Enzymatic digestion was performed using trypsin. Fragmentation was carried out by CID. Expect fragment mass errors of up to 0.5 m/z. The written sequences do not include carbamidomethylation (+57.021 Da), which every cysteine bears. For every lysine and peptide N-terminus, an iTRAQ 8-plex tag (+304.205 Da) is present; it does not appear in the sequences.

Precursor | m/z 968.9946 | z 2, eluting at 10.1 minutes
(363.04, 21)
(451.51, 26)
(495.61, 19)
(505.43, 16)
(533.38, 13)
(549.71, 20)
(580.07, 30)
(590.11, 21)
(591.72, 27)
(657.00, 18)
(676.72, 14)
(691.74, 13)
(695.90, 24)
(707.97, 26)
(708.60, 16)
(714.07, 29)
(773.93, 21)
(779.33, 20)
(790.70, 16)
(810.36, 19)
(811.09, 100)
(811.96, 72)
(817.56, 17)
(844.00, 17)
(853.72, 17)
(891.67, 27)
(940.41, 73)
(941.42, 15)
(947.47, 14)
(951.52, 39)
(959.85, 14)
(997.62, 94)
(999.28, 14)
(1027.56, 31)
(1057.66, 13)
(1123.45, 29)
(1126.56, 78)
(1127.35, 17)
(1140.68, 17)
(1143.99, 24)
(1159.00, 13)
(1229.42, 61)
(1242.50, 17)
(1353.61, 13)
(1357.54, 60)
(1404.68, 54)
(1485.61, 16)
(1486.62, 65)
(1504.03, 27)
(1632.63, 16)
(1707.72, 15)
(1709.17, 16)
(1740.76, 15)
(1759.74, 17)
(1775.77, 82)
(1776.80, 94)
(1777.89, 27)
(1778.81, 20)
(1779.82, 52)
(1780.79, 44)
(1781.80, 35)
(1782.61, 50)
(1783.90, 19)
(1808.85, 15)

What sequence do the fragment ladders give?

With m/z 968.9946 and charge 2+, the precursor has a neutral mass of 1935.975 Da.

y series, C-terminal residue first, counted from water plus a proton (19.018):
y1 451.51: +432.49 = K(+304.21)
y2 580.07: +128.56 = E
y3 708.60: +128.53 = Q
y4 779.33: +70.73 = A
y6 997.62: +218.29 = tentatively A + F, or A + M(+15.99), or M + S, order unknown
y7 1126.56: +128.94 = E
y9 1404.68: +278.12 = tentatively D + Y, or F + M, or M + M(+15.99), order unknown
MH+ minus the last y ion: 532.30 = tentatively D + L/I, or E + V, or M + P, or N + N, after taking off the terminal +304.21, order unknown

The b series goes from the N-terminus, and its starting value is a proton (1.007):
b2 533.38: +532.37 = tentatively D + L/I, or E + V, or M + P, or N + N, after taking off the terminal +304.21, order unknown
b4 811.09: +277.71 = tentatively D + Y, or F + M, or M + M(+15.99), order unknown
b5 940.41: +129.32 = E
b6 1027.56: +87.15 = S
b8 1229.42: +201.86 = tentatively A + M, or D + S, or T + T, order unknown
b9 1357.54: +128.12 = Q
b10 1486.62: +129.08 = E
MH+ - H2O - last b ion: 432.35 = K(+304.21)

Across the two ladders, b 1027.56 to the complement of y 779.33: 131.10 = M

Together the steps give (532.37 Da)(277.71 Da)ESMAQEK, with each open stretch written as its mass.

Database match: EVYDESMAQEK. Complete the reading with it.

532.37 = [iTRAQ8plex]-EV (calculated 532.316)
277.71 = YD (calculated 278.090)
Total: 1935.971 Da calculated, 1935.975 Da from the precursor.

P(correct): 99%
Annotated peaks:
- y1, 451.51
- a2, 505.43
- b2, 533.38
- y2, 580.07
- y3, 708.60
- y4, 779.33
- b4, 811.09
- b5, 940.41
- b5 iso1, 941.42
- precursor-H2O 2+, 959.85
- y6, 997.62
- b6, 1027.56
- y7, 1126.56
- b8, 1229.42
- b9, 1357.54
- y9, 1404.68
- y10-H2O, 1485.61
- b10, 1486.62